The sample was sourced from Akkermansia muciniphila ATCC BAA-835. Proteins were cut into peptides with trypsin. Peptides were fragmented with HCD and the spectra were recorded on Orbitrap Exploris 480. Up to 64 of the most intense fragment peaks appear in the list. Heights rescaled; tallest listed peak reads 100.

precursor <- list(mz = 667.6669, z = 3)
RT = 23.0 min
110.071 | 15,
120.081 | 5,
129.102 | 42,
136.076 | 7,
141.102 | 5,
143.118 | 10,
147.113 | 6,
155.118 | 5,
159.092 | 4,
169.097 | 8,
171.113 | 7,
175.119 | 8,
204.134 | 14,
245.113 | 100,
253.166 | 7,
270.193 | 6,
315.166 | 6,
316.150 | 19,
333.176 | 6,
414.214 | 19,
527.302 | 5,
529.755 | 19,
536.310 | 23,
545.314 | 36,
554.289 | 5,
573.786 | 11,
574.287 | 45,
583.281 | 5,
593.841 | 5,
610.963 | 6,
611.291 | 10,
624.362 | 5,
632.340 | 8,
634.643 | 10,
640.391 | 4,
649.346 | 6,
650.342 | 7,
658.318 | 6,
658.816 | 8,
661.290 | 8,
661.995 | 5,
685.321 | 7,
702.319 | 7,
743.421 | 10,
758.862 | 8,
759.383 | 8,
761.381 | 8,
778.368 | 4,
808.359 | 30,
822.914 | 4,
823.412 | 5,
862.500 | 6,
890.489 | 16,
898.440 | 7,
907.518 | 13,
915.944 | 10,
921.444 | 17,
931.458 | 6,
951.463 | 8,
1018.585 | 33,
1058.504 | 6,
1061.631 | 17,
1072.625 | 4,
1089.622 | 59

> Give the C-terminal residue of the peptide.
Lysine, symbol K.

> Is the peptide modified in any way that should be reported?
No.

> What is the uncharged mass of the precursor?
1999.979 Da, i.e. (m/z − 1.00728) × 3.

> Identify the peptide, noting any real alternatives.
VAGEKLGNGNYHEWIEGK (high, 99%)

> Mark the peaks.
147.113: y1 +K
204.134: y2 +G
333.176: y3 +E
632.340: y5 +WI
761.381: y6 +E
898.440: y7 +H
702.319: y12++
758.862: y13++ +L
822.914: y14++ +K
915.944: y16++ +GE
610.963: y16+++
951.463: y17++ +A
634.643: y17+++
171.113: b2 +VA
685.321: b13++
778.368: b14++ +W
129.102: y1-H2O
315.166: y3-H2O
316.150: y3-NH3
143.118: a2
661.995: p-NH3+++
110.071: immonium H
136.076: immonium Y
159.092: immonium W
823.412: y14++ isotope
Looks chimeric with: IRPVYNFKAPE [z=2] - y2 245.113, b2 270.193, b6 743.421, b7 890.489, b8 1018.585, b9 1089.622